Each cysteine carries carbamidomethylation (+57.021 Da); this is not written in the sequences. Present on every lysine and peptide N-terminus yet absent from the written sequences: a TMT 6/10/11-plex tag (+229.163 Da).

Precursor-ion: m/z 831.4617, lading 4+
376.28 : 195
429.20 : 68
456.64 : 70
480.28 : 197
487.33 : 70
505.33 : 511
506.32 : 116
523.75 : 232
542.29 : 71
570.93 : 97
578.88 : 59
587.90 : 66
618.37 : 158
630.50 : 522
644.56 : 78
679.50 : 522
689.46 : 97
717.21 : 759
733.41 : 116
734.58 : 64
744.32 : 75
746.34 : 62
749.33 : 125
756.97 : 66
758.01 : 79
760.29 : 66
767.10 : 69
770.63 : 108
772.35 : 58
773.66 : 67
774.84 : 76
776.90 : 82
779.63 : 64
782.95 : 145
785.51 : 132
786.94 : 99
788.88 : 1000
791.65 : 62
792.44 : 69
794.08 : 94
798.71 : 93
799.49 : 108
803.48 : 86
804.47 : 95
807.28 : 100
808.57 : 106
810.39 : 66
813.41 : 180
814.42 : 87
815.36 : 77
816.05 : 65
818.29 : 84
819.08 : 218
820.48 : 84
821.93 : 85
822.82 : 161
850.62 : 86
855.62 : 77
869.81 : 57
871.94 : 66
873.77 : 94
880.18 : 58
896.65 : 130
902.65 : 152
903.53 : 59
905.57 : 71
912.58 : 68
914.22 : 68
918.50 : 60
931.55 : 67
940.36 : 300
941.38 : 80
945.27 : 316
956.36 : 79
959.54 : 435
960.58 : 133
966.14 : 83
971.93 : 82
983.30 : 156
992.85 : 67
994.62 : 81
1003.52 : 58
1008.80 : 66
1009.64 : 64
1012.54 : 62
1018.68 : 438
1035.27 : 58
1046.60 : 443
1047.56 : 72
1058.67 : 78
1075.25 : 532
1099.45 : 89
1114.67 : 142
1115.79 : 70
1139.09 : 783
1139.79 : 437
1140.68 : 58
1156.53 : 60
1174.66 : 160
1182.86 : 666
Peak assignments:
mz,ion
376.28,y1
480.28,y6++
487.33,y2-H2O
505.33,y2
506.32,y2 M+1
523.75,y7++
618.37,y3
679.50,y13+++
733.41,y4
734.58,y4 M+1
855.62,b6
896.65,y11++
912.58,b7
945.27,b13++
959.54,y6
960.58,y6 M+1
1018.68,y13++ or b14++
1046.60,y7
1047.56,y7 M+1
1075.25,b15++
1139.09,b16++
1174.66,y8
1182.86,b17++
Candidate: WLLAAAGVEFDEKFIQSPEDLEK
ID confidence: firm, 99%
Error: +2.2 ppm
Explained intensity: 41%
Backbone bonds with an ion: 12 of 22
Protein match: Glutathione S-transferase alpha-1 (Gsta1, P00502)
Position in protein: 21-43
Neutral mass: 3321.818 Da
Order taken from the database: W1-A6, V8-F10, D11-E12, F14-I15, P18-E19

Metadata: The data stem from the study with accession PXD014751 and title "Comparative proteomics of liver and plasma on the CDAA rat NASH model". This one is from Rattus norvegicus. Sample conditions: strain: Han Wistar (RjHan:WI); time: 12 weeks on diet; diet: CDAA and CSAA animals mixed in one TMT plex. The protease used was trypsin. Mass spectrometer Orbitrap Fusion Lumos, fragmentation CID. Fragments were measured at unit resolution, so match them within 0.5 m/z.